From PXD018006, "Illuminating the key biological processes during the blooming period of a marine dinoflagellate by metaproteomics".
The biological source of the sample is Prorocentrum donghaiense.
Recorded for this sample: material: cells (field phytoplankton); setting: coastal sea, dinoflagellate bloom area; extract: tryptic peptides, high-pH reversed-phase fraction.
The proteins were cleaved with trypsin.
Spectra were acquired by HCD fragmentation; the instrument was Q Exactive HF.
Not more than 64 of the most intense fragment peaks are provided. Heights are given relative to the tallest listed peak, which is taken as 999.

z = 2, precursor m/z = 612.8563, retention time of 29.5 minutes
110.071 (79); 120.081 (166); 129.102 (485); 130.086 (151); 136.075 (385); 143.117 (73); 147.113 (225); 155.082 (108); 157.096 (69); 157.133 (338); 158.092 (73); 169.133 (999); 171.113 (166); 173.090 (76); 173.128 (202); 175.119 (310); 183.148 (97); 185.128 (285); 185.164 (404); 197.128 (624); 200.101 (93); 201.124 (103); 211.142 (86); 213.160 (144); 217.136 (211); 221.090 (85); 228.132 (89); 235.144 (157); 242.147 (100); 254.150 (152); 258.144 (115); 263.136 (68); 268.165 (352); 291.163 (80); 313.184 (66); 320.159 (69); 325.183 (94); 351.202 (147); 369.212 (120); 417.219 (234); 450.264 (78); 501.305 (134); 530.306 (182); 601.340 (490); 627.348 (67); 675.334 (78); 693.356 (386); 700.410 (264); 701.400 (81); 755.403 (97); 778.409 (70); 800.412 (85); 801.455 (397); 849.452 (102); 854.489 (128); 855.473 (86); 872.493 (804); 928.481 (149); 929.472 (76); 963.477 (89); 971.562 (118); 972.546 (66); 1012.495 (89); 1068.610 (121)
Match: GVPVATVAIGNAR
Posterior probability: 99%
Theoretical neutral mass: 1223.6986 Da
Precursor error: -0.5 ppm
Backbone bonds with an ion: 9 of 12
Protein match: phosphoribosylaminoimidazole carboxylase (PCOR1329_LOCUS60550, A0ABN9VRD1)
Measured neutral mass: 1223.698 Da
Matched peaks: y1 175.119, y4 417.219, y5 530.306, y6 601.340, y7 700.410, y8 801.455, y9 872.493, y10 971.562, y11 1068.610, b2 157.096, b3 254.150, y1-NH3 158.092, y9-H2O 854.489, y9-NH3 855.473, a2 129.102, internal AIG 242.147, internal PVA 268.165, internal PVAT 369.212